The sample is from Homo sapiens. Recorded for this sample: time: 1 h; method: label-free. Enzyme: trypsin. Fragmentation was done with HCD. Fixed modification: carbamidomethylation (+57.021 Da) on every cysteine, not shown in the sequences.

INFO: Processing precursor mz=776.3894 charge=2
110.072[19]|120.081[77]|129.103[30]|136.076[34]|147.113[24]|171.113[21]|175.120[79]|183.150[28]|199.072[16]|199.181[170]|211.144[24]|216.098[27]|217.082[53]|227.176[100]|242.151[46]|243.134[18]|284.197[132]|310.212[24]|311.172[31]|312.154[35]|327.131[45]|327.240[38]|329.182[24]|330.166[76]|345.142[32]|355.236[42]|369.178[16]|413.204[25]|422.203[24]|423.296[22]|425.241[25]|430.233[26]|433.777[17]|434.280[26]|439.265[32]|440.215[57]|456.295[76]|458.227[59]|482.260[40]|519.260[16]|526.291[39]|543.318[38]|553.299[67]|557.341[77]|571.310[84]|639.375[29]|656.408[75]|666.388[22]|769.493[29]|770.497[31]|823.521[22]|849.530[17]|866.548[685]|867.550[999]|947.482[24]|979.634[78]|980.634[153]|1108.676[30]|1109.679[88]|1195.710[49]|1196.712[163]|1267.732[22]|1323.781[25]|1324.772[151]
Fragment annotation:
147.113  y1 +K
519.260  y4 +WEG
947.482  y8
217.082  b2 +TD
330.166  b3 +I
129.103  y1-H2O
199.072  b2-H2O
312.154  b3-H2O
120.081  immonium F
Top candidate: TDIFQTVDLWEGK (55%); or TDIQIALPSGCYGR with an M+1 precursor (5%)
The evidence is split between these peptides.
Neutral mass: 1550.764 Da